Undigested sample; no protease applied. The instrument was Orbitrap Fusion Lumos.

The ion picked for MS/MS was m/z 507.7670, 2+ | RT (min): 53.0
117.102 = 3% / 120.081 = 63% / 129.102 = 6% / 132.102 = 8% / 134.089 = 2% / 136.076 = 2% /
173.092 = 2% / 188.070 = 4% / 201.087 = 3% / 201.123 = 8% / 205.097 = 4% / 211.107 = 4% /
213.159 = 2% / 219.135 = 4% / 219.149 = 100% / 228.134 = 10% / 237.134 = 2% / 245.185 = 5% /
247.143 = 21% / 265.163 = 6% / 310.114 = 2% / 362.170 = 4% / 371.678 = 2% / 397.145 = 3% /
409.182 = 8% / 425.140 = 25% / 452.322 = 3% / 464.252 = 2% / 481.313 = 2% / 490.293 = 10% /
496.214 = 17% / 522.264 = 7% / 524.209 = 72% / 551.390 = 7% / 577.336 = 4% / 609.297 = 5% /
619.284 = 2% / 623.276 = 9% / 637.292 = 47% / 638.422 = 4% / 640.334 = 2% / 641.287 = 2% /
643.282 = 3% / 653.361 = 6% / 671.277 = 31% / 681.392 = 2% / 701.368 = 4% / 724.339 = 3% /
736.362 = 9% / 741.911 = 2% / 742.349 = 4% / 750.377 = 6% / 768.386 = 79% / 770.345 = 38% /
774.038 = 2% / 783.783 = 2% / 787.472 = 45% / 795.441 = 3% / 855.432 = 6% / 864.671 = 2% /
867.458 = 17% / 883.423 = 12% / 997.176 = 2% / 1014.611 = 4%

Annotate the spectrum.
219.149 a2
768.386 y7
120.081 imm. F
770.345 b7
671.277 b6
425.140 internal DGDH
247.143 b2
867.458 y8
883.423 b8
132.102 y1
409.182 internal GDHV
653.361 y6
750.377 y7-H2O
855.432 a8
245.185 y2
742.349 a7
362.170 b3
643.282 a6
481.313 y4
310.114 internal GDH
237.134 internal HV
213.159 internal VI

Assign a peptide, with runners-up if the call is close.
{"FVDGDHVIL": "99%"}

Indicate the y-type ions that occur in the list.
y1, y2, y4, y6, y7 and y8.

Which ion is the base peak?
The ion at m/z 219.149 is a2, corresponding to the first 2 residues (FV), charge 1+, minus CO.